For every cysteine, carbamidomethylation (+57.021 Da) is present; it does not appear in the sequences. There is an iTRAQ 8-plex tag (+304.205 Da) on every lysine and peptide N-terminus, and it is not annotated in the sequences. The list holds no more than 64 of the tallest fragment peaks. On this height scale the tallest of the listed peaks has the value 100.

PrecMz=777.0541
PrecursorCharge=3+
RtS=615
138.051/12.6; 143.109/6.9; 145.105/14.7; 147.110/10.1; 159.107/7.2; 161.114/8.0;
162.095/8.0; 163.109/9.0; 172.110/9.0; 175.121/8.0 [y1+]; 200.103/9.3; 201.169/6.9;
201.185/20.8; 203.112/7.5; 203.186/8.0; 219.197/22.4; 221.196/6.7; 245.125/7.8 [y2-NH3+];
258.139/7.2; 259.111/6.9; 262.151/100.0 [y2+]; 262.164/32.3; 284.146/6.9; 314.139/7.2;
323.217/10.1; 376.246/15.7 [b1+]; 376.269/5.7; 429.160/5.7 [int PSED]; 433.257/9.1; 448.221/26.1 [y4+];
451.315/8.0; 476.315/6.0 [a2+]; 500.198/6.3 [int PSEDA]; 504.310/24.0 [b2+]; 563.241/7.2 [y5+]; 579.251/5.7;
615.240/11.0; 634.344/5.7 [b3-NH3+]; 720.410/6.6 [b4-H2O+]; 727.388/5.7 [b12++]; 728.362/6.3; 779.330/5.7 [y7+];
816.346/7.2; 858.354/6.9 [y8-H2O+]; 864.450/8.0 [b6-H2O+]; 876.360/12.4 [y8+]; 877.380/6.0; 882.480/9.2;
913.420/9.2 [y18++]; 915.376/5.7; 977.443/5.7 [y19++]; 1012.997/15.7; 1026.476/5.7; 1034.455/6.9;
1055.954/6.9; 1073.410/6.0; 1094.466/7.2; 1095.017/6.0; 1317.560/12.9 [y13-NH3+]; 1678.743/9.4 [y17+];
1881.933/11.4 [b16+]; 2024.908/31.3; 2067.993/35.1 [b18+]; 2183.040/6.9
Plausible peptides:
  AQFSSGLSASGRPSEDADSR: 90%
Mods: only the fixed ones | Elemental formula: C88[13C]7H153N30[15N]O37 | Monoisotopic mass: 2328.1249 Da | Error: +6.7 ppm | Explained intensity: 46% | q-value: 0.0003 | Residues whose order the peaks leave open: S4-R12, S14-E15, A17-D18

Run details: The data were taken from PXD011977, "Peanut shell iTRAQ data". The sample under study is from Arachis hypogaea. Sample conditions: run type: fraction series; material: shell; extract: high-pH reversed-phase peptide fraction; itraq channels: mixed treatment conditions. The proteins underwent trypsin digestion. The measurements were made on TripleTOF 5600.